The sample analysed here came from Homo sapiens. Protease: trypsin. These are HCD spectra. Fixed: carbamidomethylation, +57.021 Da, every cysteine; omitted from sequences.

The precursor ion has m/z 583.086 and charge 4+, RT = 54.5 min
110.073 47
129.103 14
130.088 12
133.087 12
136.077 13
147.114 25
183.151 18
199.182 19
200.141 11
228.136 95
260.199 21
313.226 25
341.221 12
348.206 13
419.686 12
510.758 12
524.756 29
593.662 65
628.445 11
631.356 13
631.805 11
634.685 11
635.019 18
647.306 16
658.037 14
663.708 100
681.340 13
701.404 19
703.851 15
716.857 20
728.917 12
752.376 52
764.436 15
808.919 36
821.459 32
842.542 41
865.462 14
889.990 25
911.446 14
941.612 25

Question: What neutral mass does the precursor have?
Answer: 2328.315 Da, found by subtracting 1.00728 from the m/z and multiplying the difference by 4.

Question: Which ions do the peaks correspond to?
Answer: 663.708 y19 3+ | 228.136 b3 | 593.662 y17 3+ | 110.073 H immonium | 842.542 y8 | 821.459 y16 2+ | 889.990 y17 2+ | 147.114 y1 | 313.226 a4 | 941.612 y9 | 260.199 y2 | 701.404 y20 3+ | 764.436 y15 2+ | 129.103 y1-H2O | 348.206 internal-PLH | 631.356 y18 3+ | 136.077 Y immonium | 341.221 b4 | 728.917 y14 2+ | 130.088 y1-NH3 | 200.141 a3 | 628.445 y6

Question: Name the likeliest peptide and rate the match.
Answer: GGLIPLHNAASYGHVDVAALLIK (near certain)

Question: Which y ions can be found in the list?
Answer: y1, y2, y6, y8, y9, y14, y15, y16, y17, y18, y19 and y20.

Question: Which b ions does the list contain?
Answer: b3 and b4.